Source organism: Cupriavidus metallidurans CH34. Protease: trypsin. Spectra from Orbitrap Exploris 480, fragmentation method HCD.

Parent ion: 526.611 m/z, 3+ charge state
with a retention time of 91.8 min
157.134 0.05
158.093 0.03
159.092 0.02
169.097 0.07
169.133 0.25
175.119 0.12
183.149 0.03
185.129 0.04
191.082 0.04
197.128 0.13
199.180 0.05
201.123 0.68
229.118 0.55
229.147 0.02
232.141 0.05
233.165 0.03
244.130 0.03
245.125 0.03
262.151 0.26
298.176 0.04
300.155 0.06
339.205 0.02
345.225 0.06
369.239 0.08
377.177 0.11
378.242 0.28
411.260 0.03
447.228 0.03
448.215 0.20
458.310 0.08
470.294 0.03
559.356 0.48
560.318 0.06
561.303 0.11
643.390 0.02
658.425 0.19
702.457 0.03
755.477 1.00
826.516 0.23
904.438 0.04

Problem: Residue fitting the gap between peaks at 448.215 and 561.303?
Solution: The gap comes to 113.088. The residue that fits is leucine or isoleucine (L/I), residue mass 113.084.

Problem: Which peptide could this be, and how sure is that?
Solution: DKLLFDDGIIAN(deam)SR
Match confidence: almost certain
Also possible: -

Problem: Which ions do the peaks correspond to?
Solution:
158.093: y(1)-NH3
175.119: y(1)
244.130: b(2)
245.125: y(2)-NH3
262.151: y(2)
339.205: b(3)-H2O
377.177: y(3)
448.215: y(4)
470.294: b(4)
561.303: y(5)
904.438: b(8)

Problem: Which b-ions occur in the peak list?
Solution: b2, b4 and b8.

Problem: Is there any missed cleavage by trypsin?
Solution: Cleavage was missed after K2, for a total of 1.

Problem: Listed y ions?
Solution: y1, y2, y3, y4 and y5.